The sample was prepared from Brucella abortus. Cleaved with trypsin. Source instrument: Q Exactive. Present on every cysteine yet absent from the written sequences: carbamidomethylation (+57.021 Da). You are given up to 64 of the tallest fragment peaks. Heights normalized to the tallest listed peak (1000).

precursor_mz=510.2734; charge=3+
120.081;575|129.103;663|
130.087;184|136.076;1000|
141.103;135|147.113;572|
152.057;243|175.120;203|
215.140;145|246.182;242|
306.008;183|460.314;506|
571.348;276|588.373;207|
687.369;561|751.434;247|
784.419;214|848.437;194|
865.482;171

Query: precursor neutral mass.
The m/z less the proton mass (1.00728), all multiplied by 3, is 1527.798 Da.

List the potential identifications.
  TKDFTANYQTLVK (99%)

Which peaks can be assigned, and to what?
imm F at 120.081 | y_1-H2O at 129.103 | y_1-NH3 at 130.087 | imm Y at 136.076 | y_1 at 147.113 | internal-TL at 215.140 | y_2 at 246.182 | y_4 at 460.314 | y_5-NH3 at 571.348 | y_5 at 588.373 | y_6 at 751.434 | y_7 at 865.482

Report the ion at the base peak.
That's imm Y at m/z 136.076, in other words the immonium ion of tyrosine.

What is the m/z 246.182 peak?
m/z 246.182 = y_2; the last 2 residues (VK), charge 1+.

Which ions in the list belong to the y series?
y1, y2, y4, y5, y6 and y7.

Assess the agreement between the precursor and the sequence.
Since the calculated m/z is 510.2717, the error works out to +3.3 ppm.